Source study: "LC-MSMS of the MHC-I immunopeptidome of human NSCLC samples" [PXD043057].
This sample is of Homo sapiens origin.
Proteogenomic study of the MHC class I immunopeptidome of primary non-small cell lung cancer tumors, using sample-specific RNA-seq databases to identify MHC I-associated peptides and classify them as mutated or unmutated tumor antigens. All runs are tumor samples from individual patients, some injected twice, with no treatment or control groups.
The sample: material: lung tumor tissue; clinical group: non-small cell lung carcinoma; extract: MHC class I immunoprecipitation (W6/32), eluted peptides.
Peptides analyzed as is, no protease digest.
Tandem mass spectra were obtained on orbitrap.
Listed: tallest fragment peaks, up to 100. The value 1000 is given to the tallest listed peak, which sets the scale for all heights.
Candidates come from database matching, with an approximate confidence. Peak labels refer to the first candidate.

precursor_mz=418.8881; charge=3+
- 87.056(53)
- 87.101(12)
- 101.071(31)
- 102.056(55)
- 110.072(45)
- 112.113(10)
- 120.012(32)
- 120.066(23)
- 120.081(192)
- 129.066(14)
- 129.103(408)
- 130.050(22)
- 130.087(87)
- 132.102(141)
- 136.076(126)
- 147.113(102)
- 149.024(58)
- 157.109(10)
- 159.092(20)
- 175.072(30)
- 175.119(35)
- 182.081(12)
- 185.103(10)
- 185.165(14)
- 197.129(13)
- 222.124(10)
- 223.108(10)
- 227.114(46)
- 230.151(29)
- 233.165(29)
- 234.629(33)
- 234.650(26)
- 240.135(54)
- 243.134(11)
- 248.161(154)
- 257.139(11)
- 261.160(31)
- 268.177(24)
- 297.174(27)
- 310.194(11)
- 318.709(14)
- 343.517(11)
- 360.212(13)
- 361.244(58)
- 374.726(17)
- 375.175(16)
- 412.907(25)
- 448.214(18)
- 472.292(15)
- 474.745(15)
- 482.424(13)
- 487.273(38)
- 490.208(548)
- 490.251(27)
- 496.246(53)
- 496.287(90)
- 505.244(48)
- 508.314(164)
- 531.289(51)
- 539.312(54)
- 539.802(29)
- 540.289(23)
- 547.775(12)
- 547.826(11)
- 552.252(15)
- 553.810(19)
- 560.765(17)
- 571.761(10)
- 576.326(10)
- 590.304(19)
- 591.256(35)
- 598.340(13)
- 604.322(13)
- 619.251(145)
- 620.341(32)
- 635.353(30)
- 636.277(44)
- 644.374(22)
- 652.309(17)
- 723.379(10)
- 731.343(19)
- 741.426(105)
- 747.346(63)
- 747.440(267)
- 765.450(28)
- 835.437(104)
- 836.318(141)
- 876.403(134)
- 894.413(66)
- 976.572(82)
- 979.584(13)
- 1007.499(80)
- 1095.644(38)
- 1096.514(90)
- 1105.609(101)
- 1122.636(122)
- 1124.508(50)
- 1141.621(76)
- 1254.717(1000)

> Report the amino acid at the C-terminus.
K, that is, lysine.

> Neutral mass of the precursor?
1253.642 Da, from (m/z − 1.00728) × 3.

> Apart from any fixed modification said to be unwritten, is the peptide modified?
Negative.

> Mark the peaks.
147.113 (y1 +K), 248.161 (y2 +T), 361.244 (y3 +L), 508.314 (y4 +F), 318.709 (y5^2+ +K), 765.450 (y6 +E), 490.208 (b4), 619.251 (b5 +E), 747.346 (b6 +K), 894.413 (b7 +F), 1007.499 (b8 +L), 129.103 (y1-H2O), 130.087 (y1-NH3), 230.151 (y2-H2O), 310.194 (y5-NH3^2+), 747.440 (y6-H2O), 227.114 (b2-NH3), 876.403 (b7-H2O), 591.256 (a5), 102.056 (immonium E), 120.081 (immonium F)

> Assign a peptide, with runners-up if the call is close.
SRMDEKFLTK
Est. probability: 0.99

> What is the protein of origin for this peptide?
Centrosome-associated protein 350 (CEP350, Q5VT06), residues 1851 to 1860.

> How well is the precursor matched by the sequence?
Calculated m/z: 418.8885; error: -1.1 ppm.

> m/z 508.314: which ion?
m/z 508.314 is labelled y4, which refers to the last 4 residues (FLTK), charge 1+.